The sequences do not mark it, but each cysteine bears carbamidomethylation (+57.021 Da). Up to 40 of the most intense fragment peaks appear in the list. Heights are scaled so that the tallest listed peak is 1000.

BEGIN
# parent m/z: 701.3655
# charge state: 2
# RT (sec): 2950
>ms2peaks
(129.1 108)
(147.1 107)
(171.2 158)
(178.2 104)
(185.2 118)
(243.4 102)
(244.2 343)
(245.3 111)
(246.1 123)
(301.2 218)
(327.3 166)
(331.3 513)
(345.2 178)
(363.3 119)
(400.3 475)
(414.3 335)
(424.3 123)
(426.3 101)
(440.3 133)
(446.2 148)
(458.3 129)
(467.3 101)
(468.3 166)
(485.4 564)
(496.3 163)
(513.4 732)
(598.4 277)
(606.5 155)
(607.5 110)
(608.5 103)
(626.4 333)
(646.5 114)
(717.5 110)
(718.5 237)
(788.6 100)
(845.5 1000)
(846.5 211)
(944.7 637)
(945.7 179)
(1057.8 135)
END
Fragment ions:
* 147.1 = y(1)
* 331.3 = y(3)
* 446.2 = y(4)
* 646.5 = y(6)
* 717.5 = y(7)
* 788.6 = y(8)
* 845.5 = y(9)
* 944.7 = y(10)
* 1057.8 = y(11)
* 171.2 = b(2)
* 345.2 = b(4)
* 458.3 = b(5)
* 129.1 = y(1)-18
* 327.3 = b(4)-18
* 440.3 = b(5)-18
* 846.5 = y(9) isotope
* 945.7 = y(10) isotope
Sequence: IGSSLVGAAAEDPSK
Chance of being right: 99%
Monoisotopic mass: 1400.7147 Da
Precursor mass error: +1.2 ppm
Intensity explained: 44%
Backbone bonds with an ion: 10 of 14
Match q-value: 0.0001

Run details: The proteins underwent trypsin digestion. MS/MS fragmentation: HCD. MS2 resolution: low (0.5 m/z tolerance).